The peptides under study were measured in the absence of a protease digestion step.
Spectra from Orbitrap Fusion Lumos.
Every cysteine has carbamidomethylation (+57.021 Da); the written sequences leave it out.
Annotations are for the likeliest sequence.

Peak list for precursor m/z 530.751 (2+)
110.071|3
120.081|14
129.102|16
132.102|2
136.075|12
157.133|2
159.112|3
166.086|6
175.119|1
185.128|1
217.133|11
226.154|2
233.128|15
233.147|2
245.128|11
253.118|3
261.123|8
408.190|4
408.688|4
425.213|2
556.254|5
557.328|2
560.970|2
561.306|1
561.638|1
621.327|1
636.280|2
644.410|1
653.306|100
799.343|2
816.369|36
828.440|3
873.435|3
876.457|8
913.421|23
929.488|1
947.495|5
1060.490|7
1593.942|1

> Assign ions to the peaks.
- 175.119: y1
- 425.213: y3
- 556.254: y4
- 653.306: y5
- 816.369: y6
- 408.688: y6++
- 913.421: y7
- 245.128: b2
- 408.190: b3
- 636.280: b5
- 799.343: b6
- 217.133: a2
- 1060.490: precursor
- 233.128: PY-CO internal
- 261.123: PY internal
- 120.081: immonium F
- 136.075: immonium Y

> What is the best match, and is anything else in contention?
FPYPMYSR
Chance of being right: 0.99
Other candidates: none in contention

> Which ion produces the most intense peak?
The ion at m/z 653.306 is y5, corresponding to the last 5 residues (PMYSR), charge 1+.

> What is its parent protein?
StAR-related lipid transfer protein 7, mitochondrial (STARD7, Q9NQZ5, Homo sapiens), residues 219 to 226.

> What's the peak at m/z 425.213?
m/z: 425.213 | Ion: y3 | Description: the last 3 residues (YSR), charge 1+